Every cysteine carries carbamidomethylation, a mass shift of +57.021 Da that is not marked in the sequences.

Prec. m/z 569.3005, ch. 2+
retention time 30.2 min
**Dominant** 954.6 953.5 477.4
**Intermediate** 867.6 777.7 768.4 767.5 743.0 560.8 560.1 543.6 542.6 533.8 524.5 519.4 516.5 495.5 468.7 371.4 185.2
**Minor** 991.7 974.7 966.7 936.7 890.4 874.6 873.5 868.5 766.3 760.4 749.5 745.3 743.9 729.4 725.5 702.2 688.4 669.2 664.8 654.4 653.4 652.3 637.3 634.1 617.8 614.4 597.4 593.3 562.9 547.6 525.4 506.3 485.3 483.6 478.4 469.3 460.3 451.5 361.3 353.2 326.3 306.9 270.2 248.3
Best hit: ALWNEYLTK
Match probability: 0.99
Chemical formula: C54H80N12O15; Theoretical neutral mass: 1136.5866 Da; Error: -0.1 ppm; Backbone bonds with an ion: 8 of 8
Fragment matches: y(7)²⁺ at 477.4; y(7) at 953.5; y(7) M+1 at 954.6; y(6) at 767.5; y(4) at 524.5; b(3) at 371.4; y(8)²⁺ at 533.8; b(2) at 185.2; b(6) at 777.7; y(6) M+1 at 768.4; y(2) at 248.3; y(5) at 653.4; b(5)-NH3 at 597.4; y(3) at 361.3; b(7) at 890.4; b(7)-NH3 at 873.5; b(6)-NH3 at 760.4; y(4) M+1 at 525.4; b(5) at 614.4; b(4) at 485.3; b(8) at 991.7; b(8)-NH3 at 974.7; b(7)-NH3 M+1 at 874.6; b(3)-H2O at 353.2

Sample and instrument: Origin (species): Eubacterium limosum. Digest: trypsin. Source instrument: Orbitrap Fusion. Fragment m/z values are accurate only to about 0.5.